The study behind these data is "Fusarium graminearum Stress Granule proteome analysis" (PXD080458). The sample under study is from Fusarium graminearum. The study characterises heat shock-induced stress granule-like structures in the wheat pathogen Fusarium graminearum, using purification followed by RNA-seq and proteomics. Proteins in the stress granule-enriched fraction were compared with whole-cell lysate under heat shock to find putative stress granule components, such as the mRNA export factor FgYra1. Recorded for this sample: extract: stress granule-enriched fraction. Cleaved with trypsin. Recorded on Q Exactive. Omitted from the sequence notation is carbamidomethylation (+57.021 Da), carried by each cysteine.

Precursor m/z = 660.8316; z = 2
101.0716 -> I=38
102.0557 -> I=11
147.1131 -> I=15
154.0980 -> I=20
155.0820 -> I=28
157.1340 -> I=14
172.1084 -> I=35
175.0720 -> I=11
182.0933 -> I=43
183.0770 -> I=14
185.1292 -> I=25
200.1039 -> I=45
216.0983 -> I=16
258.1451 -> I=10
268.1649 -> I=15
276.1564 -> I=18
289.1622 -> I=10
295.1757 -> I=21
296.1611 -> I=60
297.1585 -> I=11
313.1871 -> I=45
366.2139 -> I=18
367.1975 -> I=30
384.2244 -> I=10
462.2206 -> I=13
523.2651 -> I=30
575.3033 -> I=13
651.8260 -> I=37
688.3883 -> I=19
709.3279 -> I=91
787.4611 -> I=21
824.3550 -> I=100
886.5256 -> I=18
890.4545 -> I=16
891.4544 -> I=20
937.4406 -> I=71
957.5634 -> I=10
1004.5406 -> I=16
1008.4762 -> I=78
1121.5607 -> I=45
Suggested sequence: QALALDGESFGGR
Confidence: 0.99
Could also be: n/a
PTMs: none
Calculated mass: 1319.6470 Da
Error: +1.3 ppm
Bond coverage: 7 of 12
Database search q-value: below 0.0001
Order not fixed by the main ion series: Q1-A2, G7-E8, S9-F10, G11-R13
Peak assignments:
101.0716  a1
102.0557  immonium E
157.1340  internal AL-CO
172.1084  a2
182.0933  b2-H2O
183.0770  b2-NH3
185.1292  internal AL
200.1039  b2
289.1622  y3
295.1757  b3-H2O
296.1611  b3-NH3
313.1871  b3
366.2139  b4-H2O
367.1975  b4-NH3
384.2244  b4
523.2651  y5
651.8260  prec-H2O 2+
709.3279  y7
824.3550  y8
937.4406  y9
1008.4762  y10
1121.5607  y11
Probable co-eluting peptide: SSSTAVVLLADEK [z=2] - y1 147.1131, b2 175.0720, y2 276.1564, y4 462.2206, y5 575.3033, y6 688.3883, y7 787.4611, y8 886.5256, y9 957.5634